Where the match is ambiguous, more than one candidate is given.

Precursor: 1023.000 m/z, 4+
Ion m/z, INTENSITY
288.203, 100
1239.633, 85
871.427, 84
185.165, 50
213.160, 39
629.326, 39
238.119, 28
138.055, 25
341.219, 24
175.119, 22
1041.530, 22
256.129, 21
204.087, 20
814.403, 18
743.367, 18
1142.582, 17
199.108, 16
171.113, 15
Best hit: IVAC[Carbamidomethyl]ASYKPDKEESSSGSSHAVMDISLPTGIGANPEDLR
Confidence: highly likely, 90%
Competing matches: none close
Explained intensity: 89%; Backbone bonds with an ion: 10 of 38; Species: Equus caballus; Measured neutral mass: 4087.971 Da; Order not fixed by the main ion series: I1-V2, A3-L27, G30-I31, P35-D37
Fragment matches: 171.113 internal-VA, 175.119 y1, 185.165 a2, 199.108 internal-PT, 213.160 b2, 238.119 internal-PTG-H2O, 256.129 internal-PTG, 288.203 y2, 629.326 y5, 743.367 y6, 814.403 y7, 871.427 y8, 1041.530 y10, 1142.582 y11, 1239.633 y12

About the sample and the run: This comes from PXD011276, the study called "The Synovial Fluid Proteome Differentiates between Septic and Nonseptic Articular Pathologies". Species: Equus caballus. Digestion protease: trypsin. MS used: Q Exactive.